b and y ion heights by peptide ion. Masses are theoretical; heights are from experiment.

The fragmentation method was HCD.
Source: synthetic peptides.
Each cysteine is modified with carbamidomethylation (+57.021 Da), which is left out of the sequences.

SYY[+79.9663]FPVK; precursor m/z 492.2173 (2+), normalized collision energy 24
147.113; 7 [y1]
246.181; 1 [y2]
251.103; 19 [b2]
343.234; 9 [y3]
448.701; 15 [y6++]
490.302; 15 [y4]
494.132; 11 [b3]
641.201; 4 [b4]
733.332; 100 [y5]
738.253; 2 [b5]
837.322; 2 [b6]
896.395; 7 [y6]

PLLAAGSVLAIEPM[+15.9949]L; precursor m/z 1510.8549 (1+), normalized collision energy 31
211.144; 29 [b2]
279.137; 13 [y2]
324.228; 53 [b3]
376.190; 100 [y3]
395.265; 60 [b4]
466.302; 72 [b5]
505.233; 5 [y4]
523.324; 43 [b6]
610.356; 69 [b7]
709.424; 71 [b8]
802.438; 7 [y7]
822.508; 88 [b9]
893.545; 91 [b10]
1006.630; 28 [b11]
1135.672; 20 [b12]

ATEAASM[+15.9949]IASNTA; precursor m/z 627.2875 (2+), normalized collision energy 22
173.092; 76 [b2]
191.103; 90 [y2]
302.135; 45 [b3]
305.146; 29 [y3]
373.172; 78 [b4]
392.178; 43 [y4]
444.209; 100 [b5]
463.215; 75 [y5]
531.241; 29 [b6]
576.299; 49 [y6]
678.276; 41 [b7]
723.334; 16 [y7]
791.360; 76 [b8]
810.366; 59 [y8]
862.398; 80 [b9]
881.403; 16 [y9]
949.430; 14 [b10]
952.440; 10 [y10]
1063.472; 39 [b11]

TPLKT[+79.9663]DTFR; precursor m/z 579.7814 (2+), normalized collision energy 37
175.119; 19 [y1]
199.108; 27 [b2]
312.192; 11 [b3]
322.187; 8 [y2]
423.235; 42 [y3]
424.189; 7 [y6++]
440.287; 6 [b4]
529.258; 23 [y8++]
538.262; 30 [y4]
621.301; 100 [b5]
719.276; 2 [y5]
847.371; 4 [y6]
960.455; 7 [y7]

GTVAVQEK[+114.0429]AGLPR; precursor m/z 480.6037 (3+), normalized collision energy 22
159.076; 18 [b2]
175.119; 2 [y1]
257.161; 1 [y5++]
258.145; 6 [b3]
272.172; 27 [y2]
329.182; 14 [b4]
378.230; 14 [y6++]
385.256; 6 [y3]
428.250; 21 [b5]
442.277; 40 [y4]
442.751; 9 [y7++]
464.248; 5 [b8++]
499.767; 2 [b9++]
506.780; 27 [y8++]
513.314; 39 [y5]
556.309; 57 [b6]
591.833; 100 [y10++]
641.367; 74 [y11++]
685.352; 3 [b7]
755.452; 5 [y6]
884.495; 9 [y7]
1012.553; 5 [y8]

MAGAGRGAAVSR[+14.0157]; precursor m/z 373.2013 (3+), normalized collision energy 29
189.135; 13 [y1]
203.085; 5 [b2]
276.167; 3 [y2]
375.235; 2 [y3]
394.230; 4 [y8++]
429.749; 5 [y9++]
446.272; 5 [y4]
458.260; 83 [y10++]
493.778; 100 [y11++]
517.309; 3 [y5]
574.331; 14 [y6]

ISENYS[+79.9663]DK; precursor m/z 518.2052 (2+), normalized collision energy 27
147.113; 14 [y1]
201.123; 35 [b2]
262.140; 6 [y2]
429.138; 5 [y3]
461.663; 4 [y7++]
706.244; 10 [y5]
835.287; 25 [y6]
922.319; 100 [y7]

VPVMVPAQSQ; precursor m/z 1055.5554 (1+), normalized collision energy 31
197.128; 19 [b2]
296.197; 19 [b3]
362.167; 11 [y3]
427.237; 100 [b4]
526.306; 38 [b5]
530.257; 91 [y5]
629.325; 10 [y6]
822.454; 5 [b8]